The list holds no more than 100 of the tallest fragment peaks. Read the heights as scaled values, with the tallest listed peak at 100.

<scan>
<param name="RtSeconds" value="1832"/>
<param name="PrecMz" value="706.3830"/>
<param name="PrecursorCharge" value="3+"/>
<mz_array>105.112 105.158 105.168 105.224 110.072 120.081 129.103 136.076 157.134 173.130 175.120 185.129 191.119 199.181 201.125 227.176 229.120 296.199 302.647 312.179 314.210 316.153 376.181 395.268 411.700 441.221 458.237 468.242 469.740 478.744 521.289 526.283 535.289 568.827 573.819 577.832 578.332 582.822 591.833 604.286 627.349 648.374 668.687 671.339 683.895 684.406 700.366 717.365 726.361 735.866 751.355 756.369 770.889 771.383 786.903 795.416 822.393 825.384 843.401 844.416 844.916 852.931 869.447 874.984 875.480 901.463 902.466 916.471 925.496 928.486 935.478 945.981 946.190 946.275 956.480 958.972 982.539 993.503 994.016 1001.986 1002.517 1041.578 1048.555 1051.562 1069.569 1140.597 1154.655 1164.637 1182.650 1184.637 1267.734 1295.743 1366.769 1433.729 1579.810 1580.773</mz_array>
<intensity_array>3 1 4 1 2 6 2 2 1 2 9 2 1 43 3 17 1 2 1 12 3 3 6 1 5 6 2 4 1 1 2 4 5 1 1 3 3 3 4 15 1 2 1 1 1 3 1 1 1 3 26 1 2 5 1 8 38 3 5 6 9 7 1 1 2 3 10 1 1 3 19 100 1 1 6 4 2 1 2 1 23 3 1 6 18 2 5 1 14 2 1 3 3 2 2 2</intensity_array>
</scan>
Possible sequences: {"LLSVDRPGSGSILAFYEHR": "99%"}
Mods: none | Formula: C95H149N27O28 | Calculated monoisotopic mass: 2116.1065 Da | Mass error: +9.7 ppm | Cleavages seen: 15 of 18 | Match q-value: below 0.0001 | Neutral mass: 2116.127 Da | Residues whose order the peaks leave open: P7-G10
Annotated peaks: 110.07 [immonium H], 120.08 [immonium F], 136.08 [immonium Y], 157.13 [int(LA-CO)], 173.13 [int(LS-CO)], 175.12 [y1], 185.13 [int(LA)], 199.18 [a2], 201.13 [int(LS)], 227.18 [b2], 296.20 [b3-H2O], 302.65 [y4^2+], 312.18 [y2], 314.21 [b3], 376.18 [y5^2+], 395.27 [b4-H2O], 411.70 [y6^2+], 441.22 [y3], 458.24 [int(SVDR)], 468.24 [y7^2+], 526.28 [b11-H2O^2+], 535.29 [b11^2+], 582.82 [b12-H2O^2+], 591.83 [b12^2+], 604.29 [y4], 648.37 [b13^2+], 668.69 [y18^3+], 683.90 [b14^2+], 684.41 [b6], 717.37 [y13^2+], 751.36 [y5], 786.90 [y14-NH3^2+], 795.42 [y14^2+], 822.39 [y6], 844.42 [y15-NH3^2+], 844.92 [y15-NH3^2+ isotope], 852.93 [y15^2+], 902.47 [y16^2+], 935.48 [y7], 945.98 [y17^2+], 982.54 [b10], 994.02 [y18-NH3^2+], 1002.52 [y18^2+], 1041.58 [a11], 1048.56 [y8], 1051.56 [b11-H2O], 1069.57 [b11], 1154.66 [a12], 1164.64 [b12-H2O], 1182.65 [b12], 1267.73 [a13], 1295.74 [b13], 1366.77 [b14], 1433.73 [y13]

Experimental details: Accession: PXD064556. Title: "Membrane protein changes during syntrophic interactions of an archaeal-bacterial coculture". The study covers Nitratidesulfovibrio vulgaris str. Hildenborough and Methanococcus maripaludis S2. Experimental condition: material: whole cells; medium: CCMA medium, anaerobic, 37 °C; time: stationary phase. The digest was prepared with trypsin. How were the spectra acquired? On Orbitrap Exploris 480, using HCD.